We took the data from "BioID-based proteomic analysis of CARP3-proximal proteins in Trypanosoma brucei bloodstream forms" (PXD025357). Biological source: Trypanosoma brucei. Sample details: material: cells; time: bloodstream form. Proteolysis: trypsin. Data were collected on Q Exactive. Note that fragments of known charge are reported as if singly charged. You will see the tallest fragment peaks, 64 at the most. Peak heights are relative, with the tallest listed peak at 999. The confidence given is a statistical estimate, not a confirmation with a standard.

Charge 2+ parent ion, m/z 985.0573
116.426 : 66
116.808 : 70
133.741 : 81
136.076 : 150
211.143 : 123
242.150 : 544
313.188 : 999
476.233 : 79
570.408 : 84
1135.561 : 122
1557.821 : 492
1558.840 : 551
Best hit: IQAVPLVLGTFVEAVEAGR
Assignment confidence: uncertain, 60%
Fragment matches: 313.188: b3, 242.150: b2, 211.143: internal PL, 1135.561: y11